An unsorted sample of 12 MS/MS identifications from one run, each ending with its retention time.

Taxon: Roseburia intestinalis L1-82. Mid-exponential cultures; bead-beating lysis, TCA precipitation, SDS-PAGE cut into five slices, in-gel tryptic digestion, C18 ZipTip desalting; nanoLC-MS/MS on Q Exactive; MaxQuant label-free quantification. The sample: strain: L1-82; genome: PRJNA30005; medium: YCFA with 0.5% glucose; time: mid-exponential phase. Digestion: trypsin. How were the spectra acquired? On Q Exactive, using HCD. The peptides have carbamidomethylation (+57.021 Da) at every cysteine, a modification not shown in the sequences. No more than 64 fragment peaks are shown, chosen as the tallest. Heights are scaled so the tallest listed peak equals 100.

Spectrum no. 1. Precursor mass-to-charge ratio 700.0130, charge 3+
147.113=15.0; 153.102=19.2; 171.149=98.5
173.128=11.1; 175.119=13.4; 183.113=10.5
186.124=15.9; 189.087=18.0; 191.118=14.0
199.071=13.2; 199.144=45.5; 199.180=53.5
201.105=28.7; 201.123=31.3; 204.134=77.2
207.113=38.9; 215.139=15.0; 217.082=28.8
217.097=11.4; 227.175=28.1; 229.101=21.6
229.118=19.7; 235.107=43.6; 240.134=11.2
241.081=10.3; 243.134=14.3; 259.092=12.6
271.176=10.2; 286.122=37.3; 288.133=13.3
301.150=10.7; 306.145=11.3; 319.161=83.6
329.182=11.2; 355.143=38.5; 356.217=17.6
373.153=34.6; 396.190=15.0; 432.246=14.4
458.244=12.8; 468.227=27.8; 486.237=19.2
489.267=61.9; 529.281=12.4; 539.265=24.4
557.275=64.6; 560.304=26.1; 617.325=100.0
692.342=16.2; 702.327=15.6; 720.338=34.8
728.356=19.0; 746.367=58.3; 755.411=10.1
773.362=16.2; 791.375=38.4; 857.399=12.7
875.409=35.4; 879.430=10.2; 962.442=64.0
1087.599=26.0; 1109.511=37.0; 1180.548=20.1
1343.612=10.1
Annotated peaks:
y1+ +K	147.113
y2+ +G	204.134
y3+ +D	319.161
y4+ +I	432.246
y5+ +G	489.267
y6+ +A	560.304
y7+ +G	617.325
y8+ +E	746.367
y9+ +E	875.409
y10+ +S	962.442
y11+ +F	1109.511
y12+ +A	1180.548
y13+ +Y	1343.612
b2+ +VV	199.144
b8+	755.411
y2-H2O+	186.124
y3-H2O+	301.150
y8-H2O+	728.356
y9-H2O+	857.399
a2+	171.149
internal-SI-CO	173.128
internal-SI-H2O	183.113
internal-SE-CO	189.087
internal-SE-H2O	199.071
internal-PM-CO	201.105
internal-SI	201.123
internal-AY-CO	207.113
internal-SE	217.082
internal-PM	229.101
internal-ID	229.118
internal-AY	235.107
internal-EE-H2O	241.081
internal-EE	259.092
internal-PMG	286.122
internal-AYA	306.145
internal-GSIA	329.182
internal-PMGS	373.153
internal-PMGSI	486.237
internal-PMGSIA	557.275
Matches:
#1 VVPMGSIAYAFSEEGAGIDGK: 85%
#2 VVPM[Oxidation]GAIAYAFSEEGAGIDGK: 10%
RT (min): 49.6

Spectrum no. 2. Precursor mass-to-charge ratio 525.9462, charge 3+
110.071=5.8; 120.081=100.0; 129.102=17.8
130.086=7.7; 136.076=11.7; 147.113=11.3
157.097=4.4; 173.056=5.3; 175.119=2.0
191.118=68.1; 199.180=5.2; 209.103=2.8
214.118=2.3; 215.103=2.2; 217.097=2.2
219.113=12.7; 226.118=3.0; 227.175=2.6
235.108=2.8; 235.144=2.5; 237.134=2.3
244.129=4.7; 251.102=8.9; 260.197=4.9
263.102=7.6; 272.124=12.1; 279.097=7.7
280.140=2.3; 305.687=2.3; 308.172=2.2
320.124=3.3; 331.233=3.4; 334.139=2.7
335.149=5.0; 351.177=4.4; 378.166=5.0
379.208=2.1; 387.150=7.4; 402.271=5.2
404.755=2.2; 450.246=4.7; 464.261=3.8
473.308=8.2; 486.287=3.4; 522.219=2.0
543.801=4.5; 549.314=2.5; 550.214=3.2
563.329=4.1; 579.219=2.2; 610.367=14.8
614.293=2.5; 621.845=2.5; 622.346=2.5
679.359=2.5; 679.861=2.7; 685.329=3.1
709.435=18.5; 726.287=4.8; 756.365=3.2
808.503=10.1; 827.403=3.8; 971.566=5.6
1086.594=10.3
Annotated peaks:
y1+ +K	147.113
y2+ +L	260.197
y3+ +A	331.233
y4+ +A	402.271
y5+ +A	473.308
y6+ +H	610.367
y6++	305.687
y7+ +V	709.435
y8+ +V	808.503
y8++	404.755
y9+ +Y	971.566
y9++	486.287
y10+ +D	1086.594
y10++	543.801
y12++ +GV	621.845
y13++ +D	679.359
b2+ +AF	219.113
b3+ +D	334.139
y1-H2O+	129.102
y1-NH3+	130.086
b12-H2O++	614.293
a2+	191.118
internal-GV	157.097
internal-DG	173.056
internal-HA	209.103
internal-AAA	214.118
internal-VD	215.103
internal-FD-CO	235.108
internal-VH	237.134
internal-DY-CO	251.102
internal-FD	263.102
internal-DGV	272.124
internal-DY	279.097
internal-HAA	280.140
internal-VHA	308.172
internal-FDG	320.124
internal-HAAA	351.177
internal-VDY	378.166
internal-VHAA	379.208
internal-DGVD	387.150
immonium H	110.071
immonium F	120.081
immonium Y	136.076
y12++ isotope	622.346
y13++ isotope	679.861
Matches:
#1 AFDGVDYVVHAAALK: 99%
RT (min): 38.1

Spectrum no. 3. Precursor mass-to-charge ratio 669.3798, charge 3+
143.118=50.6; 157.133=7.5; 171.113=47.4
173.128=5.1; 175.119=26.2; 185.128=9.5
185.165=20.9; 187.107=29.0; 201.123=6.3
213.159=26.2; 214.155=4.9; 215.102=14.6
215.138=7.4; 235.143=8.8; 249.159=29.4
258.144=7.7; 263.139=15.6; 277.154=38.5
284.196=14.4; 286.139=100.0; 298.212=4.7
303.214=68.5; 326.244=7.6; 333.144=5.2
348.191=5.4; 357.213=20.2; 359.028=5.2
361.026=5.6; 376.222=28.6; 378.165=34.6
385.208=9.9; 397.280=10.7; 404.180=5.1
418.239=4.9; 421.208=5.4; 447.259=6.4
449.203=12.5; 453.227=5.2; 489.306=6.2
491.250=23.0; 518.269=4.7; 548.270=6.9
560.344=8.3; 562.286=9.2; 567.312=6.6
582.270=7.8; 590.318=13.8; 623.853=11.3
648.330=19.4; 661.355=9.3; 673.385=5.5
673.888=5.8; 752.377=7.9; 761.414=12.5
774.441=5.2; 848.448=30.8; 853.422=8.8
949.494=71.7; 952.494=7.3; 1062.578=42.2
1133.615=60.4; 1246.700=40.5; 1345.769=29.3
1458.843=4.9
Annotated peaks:
y1+ +R	175.119
y2+ +K	303.214
y3+ +D	418.239
y5+ +TE	648.330
y6+ +I	761.414
y7+ +S	848.448
y8+ +T	949.494
y9+ +I	1062.578
y10+ +A	1133.615
y10++	567.312
y11+ +I	1246.700
y11++	623.853
y12+ +V	1345.769
y12++	673.385
y13+ +I	1458.843
b2+ +VA	171.113
b3+ +D	286.139
b4+ +V	385.208
b5+ +Y	548.270
b6+ +I	661.355
a2+	143.118
a3+	258.144
a4+	357.213
internal-IA-CO	157.133
internal-SI-CO	173.128
internal-IA	185.128
internal-IV-CO	185.165
internal-DV-CO	187.107
internal-SI	201.123
internal-IV	213.159
internal-DV	215.102
internal-IT	215.138
internal-VY-CO	235.143
internal-YI-CO	249.159
internal-VY	263.139
internal-YI	277.154
internal-VIA	284.196
internal-IAI	298.212
internal-IVI	326.244
internal-VYI	376.222
internal-DVY	378.165
internal-IVIA	397.280
internal-ADVY	449.203
internal-YIVI	489.306
internal-DVYI	491.250
y12++ isotope	673.888
Matches:
#1 VADVYIVIAITSITEDKR: 99%
Probably co-isolated: GTLHLNDNLEILGVKEDVQTTVVTGIEMFR (5+), giving y3+ 453.227, y4+ 582.270, y6+ 752.377, y7+ 853.422, y8+ 952.494
RT (min): 58.5

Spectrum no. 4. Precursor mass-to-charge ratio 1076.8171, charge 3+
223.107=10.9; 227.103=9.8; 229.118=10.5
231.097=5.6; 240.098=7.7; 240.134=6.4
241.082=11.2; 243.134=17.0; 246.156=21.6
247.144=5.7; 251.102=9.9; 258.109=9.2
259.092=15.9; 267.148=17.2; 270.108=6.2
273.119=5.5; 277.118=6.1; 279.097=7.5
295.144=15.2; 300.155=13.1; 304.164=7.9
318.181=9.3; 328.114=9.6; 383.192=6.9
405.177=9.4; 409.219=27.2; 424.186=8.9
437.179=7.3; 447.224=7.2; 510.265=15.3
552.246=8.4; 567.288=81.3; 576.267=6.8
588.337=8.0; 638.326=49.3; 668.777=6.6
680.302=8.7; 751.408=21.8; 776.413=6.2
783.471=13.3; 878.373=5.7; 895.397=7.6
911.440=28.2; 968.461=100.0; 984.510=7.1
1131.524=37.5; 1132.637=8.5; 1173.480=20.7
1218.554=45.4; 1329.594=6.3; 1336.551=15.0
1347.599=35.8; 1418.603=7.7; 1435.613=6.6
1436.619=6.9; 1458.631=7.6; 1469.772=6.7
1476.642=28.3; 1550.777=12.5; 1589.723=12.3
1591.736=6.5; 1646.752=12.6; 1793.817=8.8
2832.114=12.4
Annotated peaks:
y2+ +AR	246.156
y3+ +Y	409.219
y4+ +T	510.265
y5+ +G	567.288
y6+ +A	638.326
y7+ +L	751.408
y8+ +C	911.440
y9+ +G	968.461
y10+ +Y	1131.524
y11+ +S	1218.554
y12+ +E	1347.599
y13+ +E	1476.642
y14+ +L	1589.723
y15+ +G	1646.752
y16+ +F	1793.817
b2+ +FF	295.144
b3+ +E	424.186
b4+ +Q	552.246
b5+ +Q	680.302
b7+ +NT	895.397
b9+ +YD	1173.480
b10+ +Y	1336.551
b11+ +V	1435.613
y12-H2O+	1329.594
y13-H2O+	1458.631
b7-NH3+	878.373
a2+	267.148
internal-SY-CO	223.107
internal-EE-CO	231.097
internal-EQ-H2O	240.098
internal-EE-H2O	241.082
internal-LE	243.134
internal-VF	247.144
internal-SY	251.102
internal-EQ	258.109
internal-EE	259.092
internal-FE	277.118
internal-YD	279.097
internal-GLE	300.155
internal-VFG	304.164
internal-FGL	318.181
internal-FEQ	405.177
internal-FGLE	447.224
b11+ isotope	1436.619
Matches:
#1 FFEQQNTYDYVFGLEESYGCLAGTYAR: 99%
RT (min): 63.5

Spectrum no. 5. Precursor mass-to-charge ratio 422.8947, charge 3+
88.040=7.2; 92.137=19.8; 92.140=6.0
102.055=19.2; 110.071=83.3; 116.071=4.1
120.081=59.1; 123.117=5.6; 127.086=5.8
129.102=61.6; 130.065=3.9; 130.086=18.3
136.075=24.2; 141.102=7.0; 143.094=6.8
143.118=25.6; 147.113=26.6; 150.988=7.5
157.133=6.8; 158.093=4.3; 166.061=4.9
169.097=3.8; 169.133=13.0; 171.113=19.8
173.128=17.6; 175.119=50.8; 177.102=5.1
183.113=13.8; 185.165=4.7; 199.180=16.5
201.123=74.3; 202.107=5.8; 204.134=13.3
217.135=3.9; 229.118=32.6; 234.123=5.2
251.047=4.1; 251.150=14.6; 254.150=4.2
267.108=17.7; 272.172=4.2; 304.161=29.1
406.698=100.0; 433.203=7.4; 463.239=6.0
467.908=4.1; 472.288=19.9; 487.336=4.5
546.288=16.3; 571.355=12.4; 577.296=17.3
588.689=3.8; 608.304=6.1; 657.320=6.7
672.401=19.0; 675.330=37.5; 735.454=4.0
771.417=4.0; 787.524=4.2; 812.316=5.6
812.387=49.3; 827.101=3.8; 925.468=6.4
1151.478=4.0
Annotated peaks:
y1+ +R	175.119
y2+ +E	304.161
y3+ +E	433.203
y4+ +I	546.288
y5+ +E	675.330
y6+ +H	812.387
y6++	406.698
y7+ +I	925.468
y7++	463.239
y9++ +DL	577.296
b2+ +ID	229.118
y1-NH3+	158.093
y5-H2O+	657.320
a2+	201.123
internal-IH	251.150
internal-HE	267.108
immonium D	88.040
immonium E	102.055
immonium H	110.071
Matches:
#1 IDLIHEIEER: 99%
RT (min): 34.3

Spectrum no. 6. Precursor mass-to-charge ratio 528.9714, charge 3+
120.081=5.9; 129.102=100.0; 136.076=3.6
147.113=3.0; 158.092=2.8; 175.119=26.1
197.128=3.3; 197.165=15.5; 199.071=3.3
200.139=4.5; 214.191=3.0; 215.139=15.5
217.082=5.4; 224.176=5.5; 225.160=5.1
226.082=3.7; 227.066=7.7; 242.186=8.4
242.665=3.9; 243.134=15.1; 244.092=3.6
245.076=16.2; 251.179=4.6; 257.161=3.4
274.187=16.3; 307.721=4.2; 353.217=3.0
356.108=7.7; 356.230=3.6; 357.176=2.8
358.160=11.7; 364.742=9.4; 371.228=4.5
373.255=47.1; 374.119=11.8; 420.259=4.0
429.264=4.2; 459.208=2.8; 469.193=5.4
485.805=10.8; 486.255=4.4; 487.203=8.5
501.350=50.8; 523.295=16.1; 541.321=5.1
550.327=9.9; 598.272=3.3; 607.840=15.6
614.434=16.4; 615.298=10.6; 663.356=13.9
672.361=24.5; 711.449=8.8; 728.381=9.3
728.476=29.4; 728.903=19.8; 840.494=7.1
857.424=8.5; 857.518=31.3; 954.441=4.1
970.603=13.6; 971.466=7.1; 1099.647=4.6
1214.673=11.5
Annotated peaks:
y1+ +R	175.119
y2+ +V	274.187
y3+ +V	373.255
y4+ +K	501.350
y4++	251.179
y5+ +L	614.434
y5++	307.721
y6+ +N	728.476
y6++	364.742
y7+ +E	857.518
y7++	429.264
y8+ +L	970.603
y8++	485.805
y9+ +E	1099.647
y9++	550.327
y10+ +D	1214.673
y10++	607.840
y11++ +E	672.361
y12++ +L	728.903
b2+ +KL	242.186
b3+ +E	371.228
b4+ +D	486.255
b5+ +E	615.298
b6+ +L	728.381
b7+ +E	857.424
b8+ +N	971.466
y1-NH3+	158.092
y2-NH3+	257.161
y3-NH3+	356.230
y4-NH3++	242.665
y6-NH3+	711.449
y7-NH3+	840.494
y7-H2O++	420.259
y9-H2O++	541.321
y11-H2O++	663.356
b2-H2O+	224.176
b2-NH3+	225.160
b3-H2O+	353.217
b5-NH3+	598.272
b8-NH3+	954.441
a2+	214.191
precursor-NH3+++	523.295
internal-LE-CO	215.139
internal-ED-CO	217.082
internal-EN-H2O	226.082
internal-ED-H2O	227.066
internal-LE	243.134
internal-EN	244.092
internal-ED	245.076
internal-EDE-H2O	356.108
internal-LEN	357.176
internal-LED	358.160
internal-EDE	374.119
internal-LEDE	487.203
Matches:
#1 KLEDELENLKVVR: 99%
RT (min): 27.5

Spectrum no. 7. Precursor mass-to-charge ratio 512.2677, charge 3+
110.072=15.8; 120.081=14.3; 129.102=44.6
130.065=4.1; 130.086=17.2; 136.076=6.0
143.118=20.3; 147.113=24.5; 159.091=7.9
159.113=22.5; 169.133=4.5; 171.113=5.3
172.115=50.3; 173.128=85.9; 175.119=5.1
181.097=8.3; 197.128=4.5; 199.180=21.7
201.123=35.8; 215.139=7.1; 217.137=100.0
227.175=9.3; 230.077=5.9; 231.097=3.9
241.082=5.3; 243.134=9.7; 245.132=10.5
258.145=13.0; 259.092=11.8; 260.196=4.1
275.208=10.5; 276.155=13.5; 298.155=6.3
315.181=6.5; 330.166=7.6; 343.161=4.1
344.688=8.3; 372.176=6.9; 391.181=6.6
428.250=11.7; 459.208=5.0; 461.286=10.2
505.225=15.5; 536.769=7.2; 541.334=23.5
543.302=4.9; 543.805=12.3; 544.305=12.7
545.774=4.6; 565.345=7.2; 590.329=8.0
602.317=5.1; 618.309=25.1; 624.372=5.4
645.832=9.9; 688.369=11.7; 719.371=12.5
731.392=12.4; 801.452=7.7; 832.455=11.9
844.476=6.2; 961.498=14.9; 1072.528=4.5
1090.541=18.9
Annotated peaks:
y1+ +K	147.113
y2+ +K	275.208
y3+ +W	461.286
y4+ +E	590.329
y5+ +E	719.371
y6+ +L	832.455
y7+ +E	961.498
y8+ +E	1090.541
y8++	545.774
y9++ +L	602.317
y10++ +S	645.832
b2+ +MI	245.132
y1-H2O+	129.102
y1-NH3+	130.086
y8-H2O+	1072.528
y8-H2O++	536.769
a2+	217.137
internal-SLE	330.166
internal-LEE	372.176
internal-SLEE	459.208
immonium W	159.091
Matches:
#1 MISLEELEEWKK: 99%
RT (min): 39.2

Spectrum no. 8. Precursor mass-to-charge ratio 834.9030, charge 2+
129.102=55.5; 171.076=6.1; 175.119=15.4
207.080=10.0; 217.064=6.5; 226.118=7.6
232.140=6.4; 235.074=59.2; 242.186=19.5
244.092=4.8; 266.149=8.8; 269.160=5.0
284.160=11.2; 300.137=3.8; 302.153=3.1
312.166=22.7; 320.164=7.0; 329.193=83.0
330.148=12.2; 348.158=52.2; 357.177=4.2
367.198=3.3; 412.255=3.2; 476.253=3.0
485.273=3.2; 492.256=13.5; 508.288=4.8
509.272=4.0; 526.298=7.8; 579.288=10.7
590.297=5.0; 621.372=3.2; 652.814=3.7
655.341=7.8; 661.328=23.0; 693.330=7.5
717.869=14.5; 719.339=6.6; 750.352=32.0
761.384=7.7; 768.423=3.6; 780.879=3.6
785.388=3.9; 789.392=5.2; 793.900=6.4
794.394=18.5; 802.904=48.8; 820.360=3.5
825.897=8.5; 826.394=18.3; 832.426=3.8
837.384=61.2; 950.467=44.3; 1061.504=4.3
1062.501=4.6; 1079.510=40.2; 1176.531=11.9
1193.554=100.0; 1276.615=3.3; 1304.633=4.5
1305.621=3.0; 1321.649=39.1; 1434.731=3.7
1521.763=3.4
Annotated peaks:
y1+ +R	175.119
y2+ +G	232.140
y3+ +P	329.193
y4+ +Y	492.256
y5+ +S	579.288
y6+ +N	693.330
y7+ +G	750.352
y8+ +S	837.384
y9+ +L	950.467
y10+ +E	1079.510
y11+ +N	1193.554
y12+ +K	1321.649
y12++	661.328
y13+ +L	1434.731
y13++	717.869
y14+ +S	1521.763
y14++	761.384
b2+ +M[Oxidation]S	235.074
b3+ +L	348.158
b4+ +K	476.253
b5+ +N	590.297
b6+ +E	719.339
b7+ +L	832.426
y3-NH3+	312.166
y8-NH3+	820.360
y10-H2O+	1061.504
y11-NH3+	1176.531
y12-NH3++	652.814
b2-CH4SO+	171.076
b2-H2O+	217.064
b3-CH4SO+	284.160
b3-H2O+	330.148
b4-CH4SO+	412.255
b5-CH4SO+	526.298
b6-CH4SO+	655.341
b7-CH4SO+	768.423
b12-CH4SO+	1276.615
a2+	207.080
a3+	320.164
precursor-CH4SO++	802.904
precursor-H2O++	825.897
precursor-NH3++	826.394
internal-LK	242.186
internal-NE	244.092
internal-NEL	357.177
internal-LKNE	485.273
y10-H2O+ isotope	1062.501
Matches:
#1 M[Oxidation]SLKNELSGNSYPGR: 99%
RT (min): 16.9

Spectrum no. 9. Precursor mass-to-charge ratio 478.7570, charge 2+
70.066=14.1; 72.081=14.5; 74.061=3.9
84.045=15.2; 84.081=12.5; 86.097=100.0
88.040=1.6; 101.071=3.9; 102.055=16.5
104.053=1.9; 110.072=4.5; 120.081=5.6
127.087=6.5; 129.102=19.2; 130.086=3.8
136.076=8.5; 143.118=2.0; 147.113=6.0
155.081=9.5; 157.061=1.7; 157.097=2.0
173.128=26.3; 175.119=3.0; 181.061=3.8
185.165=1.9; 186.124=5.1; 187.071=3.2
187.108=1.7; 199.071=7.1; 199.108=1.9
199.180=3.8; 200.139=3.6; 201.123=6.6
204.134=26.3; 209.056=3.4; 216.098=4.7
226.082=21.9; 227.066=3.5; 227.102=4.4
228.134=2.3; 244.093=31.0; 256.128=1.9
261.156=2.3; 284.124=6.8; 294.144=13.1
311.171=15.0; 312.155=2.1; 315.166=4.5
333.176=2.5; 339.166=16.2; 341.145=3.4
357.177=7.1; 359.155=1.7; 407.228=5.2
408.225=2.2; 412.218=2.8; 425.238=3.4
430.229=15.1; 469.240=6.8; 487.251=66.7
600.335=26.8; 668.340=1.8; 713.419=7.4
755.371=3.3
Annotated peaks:
y1+ +K	147.113
y2+ +G	204.134
y3+ +E	333.176
y4+ +P	430.229
y5+ +G	487.251
y6+ +L	600.335
y7+ +L	713.419
b2+ +EN	244.093
b3+ +L	357.177
y1-H2O+	129.102
y1-NH3+	130.086
y2-H2O+	186.124
y2-NH3+	187.108
y3-H2O+	315.166
y4-H2O+	412.218
y5-H2O+	469.240
b2-H2O+	226.082
b2-NH3+	227.066
b3-H2O+	339.166
a1+	102.055
a2+	216.098
internal-GP-CO	127.087
internal-GP	155.081
internal-EG	187.071
internal-PE-CO	199.108
internal-NL-CO	200.139
internal-PE	227.102
internal-NL	228.134
internal-GPE	284.124
internal-GPEG	341.145
immonium P	70.066
immonium E-H2O	84.045
immonium K-NH3	84.081
immonium L/I	86.097
Matches:
#1 ENLLGPEGK: 99%
RT (min): 18.5

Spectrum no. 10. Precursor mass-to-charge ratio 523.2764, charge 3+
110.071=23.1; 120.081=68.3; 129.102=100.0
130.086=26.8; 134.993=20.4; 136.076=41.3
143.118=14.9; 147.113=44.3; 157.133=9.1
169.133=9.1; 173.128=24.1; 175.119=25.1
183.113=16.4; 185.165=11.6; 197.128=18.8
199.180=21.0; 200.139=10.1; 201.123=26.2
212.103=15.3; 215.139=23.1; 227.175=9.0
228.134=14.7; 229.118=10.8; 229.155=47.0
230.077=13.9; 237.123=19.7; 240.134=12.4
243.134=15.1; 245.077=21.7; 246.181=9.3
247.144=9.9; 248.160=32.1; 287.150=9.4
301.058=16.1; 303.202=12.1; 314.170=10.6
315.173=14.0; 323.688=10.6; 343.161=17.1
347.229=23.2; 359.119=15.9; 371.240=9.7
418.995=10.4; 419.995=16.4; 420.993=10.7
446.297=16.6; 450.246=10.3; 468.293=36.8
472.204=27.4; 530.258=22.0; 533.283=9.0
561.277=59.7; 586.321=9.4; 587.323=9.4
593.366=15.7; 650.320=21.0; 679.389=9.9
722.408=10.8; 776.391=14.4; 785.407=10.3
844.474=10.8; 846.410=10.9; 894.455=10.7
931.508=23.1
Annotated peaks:
y1+ +K	147.113
y2+ +T	248.160
y3+ +V	347.229
y4+ +V	446.297
y5+ +F	593.366
y6+ +E	722.408
y8+ +GD	894.455
b4+	561.277
b7+ +LGD	846.410
y1-H2O+	129.102
y1-NH3+	130.086
y4-NH3++	215.139
b2-NH3+	287.150
a4+	533.283
immonium F	120.081
Matches:
#1 FREQLGDEFVVTK: 99%
Probably co-isolated: INDEIMAQAM[Oxidation]EGVK (3+), giving b2+ 228.134, y2+ 246.181, y3+ 303.202, b3+ 343.161, b4+ 472.204, y6+ 650.320
RT (min): 26.6

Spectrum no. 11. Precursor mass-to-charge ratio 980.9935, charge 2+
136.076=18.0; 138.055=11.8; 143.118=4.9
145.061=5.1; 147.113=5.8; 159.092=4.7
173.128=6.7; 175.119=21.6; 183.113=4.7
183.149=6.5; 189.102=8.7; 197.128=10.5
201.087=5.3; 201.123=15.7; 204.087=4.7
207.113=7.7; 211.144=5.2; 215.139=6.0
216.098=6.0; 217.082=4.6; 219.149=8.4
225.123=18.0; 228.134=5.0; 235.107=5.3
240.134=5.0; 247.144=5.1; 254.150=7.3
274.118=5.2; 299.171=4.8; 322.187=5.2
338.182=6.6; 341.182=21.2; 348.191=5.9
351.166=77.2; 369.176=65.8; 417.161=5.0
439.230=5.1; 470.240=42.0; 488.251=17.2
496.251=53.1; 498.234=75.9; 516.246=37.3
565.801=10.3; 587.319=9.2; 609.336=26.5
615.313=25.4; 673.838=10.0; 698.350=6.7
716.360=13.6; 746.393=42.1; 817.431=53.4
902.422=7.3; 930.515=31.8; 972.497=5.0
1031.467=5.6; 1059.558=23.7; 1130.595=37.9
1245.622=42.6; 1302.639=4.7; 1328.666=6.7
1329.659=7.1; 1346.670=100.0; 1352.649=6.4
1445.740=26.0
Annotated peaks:
y1+ +R	175.119
y2+ +Y	338.182
y3+ +T	439.230
y4+ +G	496.251
y5+ +I	609.336
y6+ +H	746.393
y7+ +A	817.431
y8+ +I	930.515
y9+ +E	1059.558
y10+ +A	1130.595
y10++	565.801
y11+ +D	1245.622
y12+ +T	1346.670
y12++	673.838
y13+ +V	1445.740
b2+ +[Gln->pyro-Glu]-QL	225.123
b4+ +GS	369.176
b5+ +F	516.246
b6+ +V	615.313
b7+ +T	716.360
b9+ +DA	902.422
b10+ +E	1031.467
b13+ +IAH	1352.649
y12-H2O+	1328.666
b2-H2O+	207.113
b4-H2O+	351.166
b5-H2O+	498.234
b7-H2O+	698.350
a2+	197.128
a3+	254.150
a4+	341.182
a5+	488.251
a6+	587.319
internal-GS	145.061
internal-VT-CO	173.128
internal-VT-H2O	183.113
internal-AE	201.087
internal-VT	201.123
internal-TD	217.082
internal-FV-CO	219.149
internal-SF	235.107
internal-FV	247.144
internal-IAH	322.187
internal-FVT	348.191
internal-TDAE	417.161
immonium Y	136.076
y12-H2O+ isotope	1329.659
Matches:
#1 [Gln->pyro-Glu]-QLGSFVTDAEIAHIGTYR: 99%
RT (min): 53.5

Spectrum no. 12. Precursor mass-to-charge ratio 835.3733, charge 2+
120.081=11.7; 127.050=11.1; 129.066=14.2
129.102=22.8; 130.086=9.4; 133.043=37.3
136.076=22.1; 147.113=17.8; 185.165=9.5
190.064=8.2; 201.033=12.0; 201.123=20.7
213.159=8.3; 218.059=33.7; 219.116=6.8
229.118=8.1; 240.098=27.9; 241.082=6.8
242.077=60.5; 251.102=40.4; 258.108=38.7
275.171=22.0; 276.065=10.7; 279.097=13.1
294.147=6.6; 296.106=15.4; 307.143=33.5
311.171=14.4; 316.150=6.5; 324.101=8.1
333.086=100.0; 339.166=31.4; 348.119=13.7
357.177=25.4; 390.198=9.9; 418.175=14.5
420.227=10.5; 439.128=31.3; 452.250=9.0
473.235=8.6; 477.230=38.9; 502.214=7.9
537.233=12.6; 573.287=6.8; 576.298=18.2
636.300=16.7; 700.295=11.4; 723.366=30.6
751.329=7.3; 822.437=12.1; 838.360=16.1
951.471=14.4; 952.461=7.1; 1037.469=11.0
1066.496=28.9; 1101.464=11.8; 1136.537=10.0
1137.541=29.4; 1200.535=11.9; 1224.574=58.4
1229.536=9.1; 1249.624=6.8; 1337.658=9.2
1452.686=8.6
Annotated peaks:
y1+ +K	147.113
y3+ +GA	275.171
y4+ +D	390.198
y5+ +S	477.230
y6+ +V	576.298
y7+ +F	723.366
y8+ +V	822.437
y9+ +E	951.471
y10+ +D	1066.496
y11+ +A	1137.541
y12+ +S	1224.574
y13+ +I	1337.658
y14+ +D	1452.686
b2+ +GC	218.059
b3+ +D	333.086
y1-H2O+	129.102
y1-NH3+	130.086
y2-NH3+	201.123
a2+	190.064
internal-DIS	316.150
immonium F	120.081
immonium C(cam)	133.043
Matches:
#1 GCDISADEVFVSDGAK: 99%
Probably co-isolated: EQVIVNTWYGGEM[Oxidation]K (2+), giving b2+ 258.108, y2+ 294.147, b3+ 357.177, y5+ 537.233, y6+ 700.295, y9+ 1101.464, y10+ 1200.535
RT (min): 31.7